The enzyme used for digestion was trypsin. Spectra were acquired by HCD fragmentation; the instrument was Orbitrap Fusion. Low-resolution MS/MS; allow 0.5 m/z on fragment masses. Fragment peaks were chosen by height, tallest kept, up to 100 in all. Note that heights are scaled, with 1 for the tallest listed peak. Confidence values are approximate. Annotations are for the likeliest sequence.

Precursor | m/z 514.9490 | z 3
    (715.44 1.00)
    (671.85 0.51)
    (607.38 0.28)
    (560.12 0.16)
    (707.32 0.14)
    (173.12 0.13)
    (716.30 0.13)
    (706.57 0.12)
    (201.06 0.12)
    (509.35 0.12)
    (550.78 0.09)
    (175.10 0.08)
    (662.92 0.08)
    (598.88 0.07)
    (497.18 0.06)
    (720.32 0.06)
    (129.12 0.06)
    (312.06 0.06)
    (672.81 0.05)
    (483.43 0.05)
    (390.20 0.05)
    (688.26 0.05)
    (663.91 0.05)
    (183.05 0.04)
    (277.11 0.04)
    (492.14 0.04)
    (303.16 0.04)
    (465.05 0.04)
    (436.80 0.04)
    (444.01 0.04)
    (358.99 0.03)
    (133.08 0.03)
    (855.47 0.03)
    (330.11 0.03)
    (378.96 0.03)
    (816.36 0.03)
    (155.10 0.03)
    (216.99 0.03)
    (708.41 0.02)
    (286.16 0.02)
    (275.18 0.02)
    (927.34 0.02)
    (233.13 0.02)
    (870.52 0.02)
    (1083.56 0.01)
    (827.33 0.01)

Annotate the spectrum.
| m/z | ion |
|---|---|
| 175.10 | y1+ +R |
| 303.16 | y2+ +Q |
| 390.20 | y3+ +S |
| 560.12 | y5+ +GL |
| 688.26 | y6+ +Q |
| 816.36 | y7+ +Q |
| 550.78 | y9++ +RQ |
| 607.38 | y10++ +I |
| 671.85 | y11++ +E |
| 715.44 | y12++ +S |
| 201.06 | b2+ +LS |
| 330.11 | b3+ +E |
| 855.47 | b7+ |
| 492.14 | b8++ +Q |
| 286.16 | y2-NH3+ |
| 662.92 | y11-H2O++ |
| 706.57 | y12-H2O++ |
| 183.05 | b2-H2O+ |
| 312.06 | b3-H2O+ |
| 173.12 | a2+ |

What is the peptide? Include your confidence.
{"LSEIRQQQGLSQR": "99%"}

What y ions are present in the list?
y1, y2, y3, y5, y6, y7, y9, y10, y11 and y12.

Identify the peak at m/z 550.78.
You are looking at y9++ at m/z 550.78, which corresponds to the last 9 residues (RQQQGLSQR), charge 2+.